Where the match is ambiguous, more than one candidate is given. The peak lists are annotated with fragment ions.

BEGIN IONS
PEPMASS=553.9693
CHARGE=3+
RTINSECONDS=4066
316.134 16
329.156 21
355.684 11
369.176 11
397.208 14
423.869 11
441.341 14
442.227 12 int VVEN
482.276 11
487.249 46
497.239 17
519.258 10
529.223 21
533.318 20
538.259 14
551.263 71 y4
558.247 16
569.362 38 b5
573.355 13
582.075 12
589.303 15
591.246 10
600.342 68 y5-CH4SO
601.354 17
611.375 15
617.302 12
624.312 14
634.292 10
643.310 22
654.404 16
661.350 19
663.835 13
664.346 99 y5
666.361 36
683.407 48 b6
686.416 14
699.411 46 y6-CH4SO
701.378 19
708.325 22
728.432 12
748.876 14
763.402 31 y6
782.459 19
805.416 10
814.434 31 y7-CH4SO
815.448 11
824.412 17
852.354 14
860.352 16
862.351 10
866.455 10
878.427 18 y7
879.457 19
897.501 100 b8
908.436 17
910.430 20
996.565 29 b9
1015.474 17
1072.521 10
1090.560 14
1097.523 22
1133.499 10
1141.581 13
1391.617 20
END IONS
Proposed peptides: {"KLVVENVDVLTQM(ox)R": "probable"}
Modified residues: oxidation on M13
Matched intensity: 42%
From protein: Nck-associated protein 1 (NCKAP1, Q9Y2A7)
Taxon: Homo sapiens
Measured neutral mass: 1658.886 Da
Order not fixed by the main ion series: K1-E5, T11-R14

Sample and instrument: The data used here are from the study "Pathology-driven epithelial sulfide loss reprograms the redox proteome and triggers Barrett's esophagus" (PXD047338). The material is from Homo sapiens. Sample details: material: esophageal biopsy. Enzyme: trypsin. Source instrument: timsTOF Pro 2.